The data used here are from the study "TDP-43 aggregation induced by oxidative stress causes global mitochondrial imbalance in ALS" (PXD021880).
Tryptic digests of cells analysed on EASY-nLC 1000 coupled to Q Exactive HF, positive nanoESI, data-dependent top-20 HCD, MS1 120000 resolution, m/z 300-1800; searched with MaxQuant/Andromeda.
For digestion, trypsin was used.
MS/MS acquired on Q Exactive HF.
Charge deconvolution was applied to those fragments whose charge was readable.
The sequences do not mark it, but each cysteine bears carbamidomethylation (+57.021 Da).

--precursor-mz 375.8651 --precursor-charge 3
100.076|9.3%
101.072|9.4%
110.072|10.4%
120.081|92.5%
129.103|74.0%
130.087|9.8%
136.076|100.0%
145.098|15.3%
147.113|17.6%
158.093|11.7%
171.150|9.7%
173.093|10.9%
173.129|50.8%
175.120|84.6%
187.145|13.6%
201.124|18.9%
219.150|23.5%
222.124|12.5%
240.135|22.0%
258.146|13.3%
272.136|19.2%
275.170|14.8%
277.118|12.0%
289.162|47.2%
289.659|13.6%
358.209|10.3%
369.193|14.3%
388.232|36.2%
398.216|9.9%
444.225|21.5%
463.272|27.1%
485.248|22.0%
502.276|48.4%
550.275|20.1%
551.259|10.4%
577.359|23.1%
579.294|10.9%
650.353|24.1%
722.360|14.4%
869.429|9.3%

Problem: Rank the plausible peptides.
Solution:
* QKFGYNVNR	99%

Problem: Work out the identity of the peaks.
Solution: {"175.120": "y1", "289.162": "y2", "388.232": "y3", "502.276": "y4", "722.360": "y6", "869.429": "y7", "158.093": "y1-17", "272.136": "y2-17", "485.248": "y4-17", "240.135": "b2-17", "444.225": "b4-17", "222.124": "b4-18^2+", "101.072": "a1", "120.081": "F immonium", "136.076": "Y immonium"}

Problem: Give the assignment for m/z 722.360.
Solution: m/z 722.360, ion y6, the last 6 residues (GYNVNR), charge 1+.

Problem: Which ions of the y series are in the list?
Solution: y1, y2, y3, y4, y6 and y7.

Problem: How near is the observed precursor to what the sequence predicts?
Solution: Theory gives m/z 375.8648; the error is then +0.7 ppm.

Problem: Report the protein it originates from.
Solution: Nucleolar protein 16 (Nop16, Q9CPT5), residues 11 to 19.